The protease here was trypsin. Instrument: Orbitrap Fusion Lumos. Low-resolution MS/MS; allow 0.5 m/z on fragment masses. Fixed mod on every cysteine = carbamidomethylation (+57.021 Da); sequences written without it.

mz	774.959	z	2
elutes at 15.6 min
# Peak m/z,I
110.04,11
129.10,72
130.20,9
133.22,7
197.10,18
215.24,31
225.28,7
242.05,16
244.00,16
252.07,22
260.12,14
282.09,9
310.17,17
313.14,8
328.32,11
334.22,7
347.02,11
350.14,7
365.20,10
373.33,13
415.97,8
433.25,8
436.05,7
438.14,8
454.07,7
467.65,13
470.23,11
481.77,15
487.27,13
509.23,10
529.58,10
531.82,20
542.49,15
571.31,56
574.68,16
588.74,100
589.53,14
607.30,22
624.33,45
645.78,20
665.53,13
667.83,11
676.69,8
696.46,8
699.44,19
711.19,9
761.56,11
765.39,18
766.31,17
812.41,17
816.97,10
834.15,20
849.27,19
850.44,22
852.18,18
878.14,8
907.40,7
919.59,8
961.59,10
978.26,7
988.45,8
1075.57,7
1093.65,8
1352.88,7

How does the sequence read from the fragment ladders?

The neutral mass of the precursor (m/z 774.959, 2+) is 1547.903 Da.

With water plus a proton (19.018) as the starting point, the y ladder from the C-terminus reads:
y2 260.12: +241.10 = a gap that could be K/Q + L/I
y3 373.33: +113.21 = L/I
y4 487.27: +113.94 = N
y5 624.33: +137.06 = H
y7 850.44: +226.11 = a gap that could be E + P, or L/I + L/I
y9 1093.65: +243.21 = a gap that could be D + K/Q, or E + N, or G + W, or R + S
Spacing between the final y ion and MH+: 455.26 = a gap that this step does not resolve

b series from the N-terminal end, starting value H+ (1.007):
b2 215.24: +214.23 = a gap that could be D + V, or L/I + T
b3 328.32: +113.08 = L/I
b5 571.31: +242.99 = a gap that could be D + K/Q, or E + N, or G + W, or R + S
b6 699.44: +128.13 = K/Q
b7 812.41: +112.97 = L/I

Across the two ladders, b 328.32 to the complement of y 1093.65: 127.95 = K/Q
Across the two ladders, b 571.31 to the complement of y 1093.65: 115.04 = D
Across the two ladders, b 812.41 to the complement of y 624.33: 113.18 = L/I

These singly charged ions give only part of the sequence: [gap 214.23]L(K/Q)D(K/Q)LLHNL[gap 241.10]. Each L may be isoleucine.

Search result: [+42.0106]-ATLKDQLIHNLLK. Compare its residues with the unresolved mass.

The gap of 214.23 is [+42.0106]-AT, calculated 214.095.
The gap of 241.10 is LK, calculated 241.179.
The whole peptide comes to 1547.904 Da, against 1547.903 measured.

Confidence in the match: 0.99
Peaks accounted for: 110.04 immonium H, 129.10 y1-H2O+, 197.10 b2-H2O+, 215.24 b2+, 242.05 y2-H2O+, 260.12 y2+, 310.17 b3-H2O+, 328.32 b3+, 350.14 b6++, 373.33 y3+, 438.14 b4-H2O+, 470.23 y4-NH3+, 487.27 y4+, 531.82 b9++, 571.31 b5+, 588.74 b10++, 607.30 y5-NH3+, 624.33 y5+, 667.83 y11++, 699.44 b6+, 812.41 b7+, 850.44 y7+, 907.40 b8-H2O+, 961.59 y8-NH3+, 1075.57 y9-H2O+, 1093.65 y9+